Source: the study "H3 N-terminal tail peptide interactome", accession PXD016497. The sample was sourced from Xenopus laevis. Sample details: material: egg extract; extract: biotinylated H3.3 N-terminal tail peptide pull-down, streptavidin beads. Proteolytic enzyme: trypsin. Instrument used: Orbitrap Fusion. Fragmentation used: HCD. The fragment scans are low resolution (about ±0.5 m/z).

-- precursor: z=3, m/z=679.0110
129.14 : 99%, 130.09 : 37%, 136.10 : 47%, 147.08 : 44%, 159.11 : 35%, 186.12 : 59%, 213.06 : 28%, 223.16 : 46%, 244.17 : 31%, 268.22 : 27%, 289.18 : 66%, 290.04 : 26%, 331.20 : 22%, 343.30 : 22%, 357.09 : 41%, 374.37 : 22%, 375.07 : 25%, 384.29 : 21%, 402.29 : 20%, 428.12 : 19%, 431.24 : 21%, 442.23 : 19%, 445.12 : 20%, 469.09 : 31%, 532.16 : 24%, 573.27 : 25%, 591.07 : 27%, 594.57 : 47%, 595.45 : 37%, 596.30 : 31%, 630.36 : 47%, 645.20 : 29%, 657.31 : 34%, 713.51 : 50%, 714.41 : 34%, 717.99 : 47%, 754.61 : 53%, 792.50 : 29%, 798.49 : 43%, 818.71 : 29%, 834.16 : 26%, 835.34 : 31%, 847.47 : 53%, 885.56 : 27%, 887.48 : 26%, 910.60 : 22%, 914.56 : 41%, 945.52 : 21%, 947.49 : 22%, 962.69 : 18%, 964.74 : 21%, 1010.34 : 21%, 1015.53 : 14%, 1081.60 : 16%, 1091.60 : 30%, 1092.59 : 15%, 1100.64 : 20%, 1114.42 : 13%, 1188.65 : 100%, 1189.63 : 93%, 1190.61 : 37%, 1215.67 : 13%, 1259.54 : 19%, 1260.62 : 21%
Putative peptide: ANCIDSTAAPEAVFAAEVKK [confident]
Mods: none | Monoisotopic mass: 2034.0092 Da | Precursor error: +1.0 ppm | Explained intensity: 34% | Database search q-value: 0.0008 | Residues whose order the peaks leave open: A1-N2, D5-A8, A12-V13, F14-E17, V18-K19
Interpreted peaks: 129.14 [y1-H2O] | 147.08 [y1] | 186.12 [b2] | 289.18 [b3] | 374.37 [y3] | 384.29 [b4-H2O] | 402.29 [b4] | 630.36 [y12 2+] | 792.50 [y7] | 847.47 [b9] | 962.69 [y9] | 1091.60 [y10] | 1092.59 [y10 isotope] | 1188.65 [y11] | 1189.63 [y11 isotope]